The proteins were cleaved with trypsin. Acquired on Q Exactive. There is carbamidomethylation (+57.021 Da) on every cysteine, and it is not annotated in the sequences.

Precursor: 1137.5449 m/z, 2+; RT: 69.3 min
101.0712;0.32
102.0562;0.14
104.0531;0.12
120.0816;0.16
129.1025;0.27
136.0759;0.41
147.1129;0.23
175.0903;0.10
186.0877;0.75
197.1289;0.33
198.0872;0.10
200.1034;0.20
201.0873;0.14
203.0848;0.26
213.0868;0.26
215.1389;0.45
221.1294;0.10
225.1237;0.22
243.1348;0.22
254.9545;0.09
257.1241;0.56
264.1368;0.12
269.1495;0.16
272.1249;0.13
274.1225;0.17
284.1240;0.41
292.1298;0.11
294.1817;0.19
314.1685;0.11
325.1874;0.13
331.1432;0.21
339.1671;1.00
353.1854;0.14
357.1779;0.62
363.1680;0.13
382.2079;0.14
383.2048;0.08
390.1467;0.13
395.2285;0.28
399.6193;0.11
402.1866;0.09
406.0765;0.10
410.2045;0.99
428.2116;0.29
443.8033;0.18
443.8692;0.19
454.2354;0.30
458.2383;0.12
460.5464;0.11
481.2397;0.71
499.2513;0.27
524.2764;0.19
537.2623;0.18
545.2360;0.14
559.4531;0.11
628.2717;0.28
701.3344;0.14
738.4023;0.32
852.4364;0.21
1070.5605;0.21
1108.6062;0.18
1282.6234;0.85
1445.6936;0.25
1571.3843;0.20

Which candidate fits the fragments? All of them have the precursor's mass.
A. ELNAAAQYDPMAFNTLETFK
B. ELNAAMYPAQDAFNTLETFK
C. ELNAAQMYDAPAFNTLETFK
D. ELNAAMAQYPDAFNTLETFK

Option: D; peptide: ELNAAMAQYPDAFNTLETFK.

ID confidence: firm
Assignments: 147.11 -> y1; 294.18 -> y2; 395.23 -> y3; 524.28 -> y4; 738.40 -> y6; 852.44 -> y7; 1070.56 -> y9; 1282.62 -> y11; 1445.69 -> y12; 243.13 -> b2; 357.18 -> b3; 428.21 -> b4; 499.25 -> b5; 701.33 -> b7; 129.10 -> y1-H2O; 225.12 -> b2-H2O; 339.17 -> b3-H2O; 410.20 -> b4-H2O; 481.24 -> b5-H2O; 102.06 -> a1; 215.14 -> a2; 175.09 -> internal-AM-CO; 186.09 -> internal-NA; 200.10 -> internal-AQ; 203.08 -> internal-AM; 213.09 -> internal-PD; 257.12 -> internal-NAA; 264.14 -> internal-QY-CO; 274.12 -> internal-AAM; 284.12 -> internal-PDA; 292.13 -> internal-QY; 331.14 -> internal-MAQ; 363.17 -> internal-AQY; 545.24 -> internal-PDAFN; 101.07 -> Imm-Q; 104.05 -> Imm-M; 120.08 -> Imm-F; 136.08 -> Imm-Y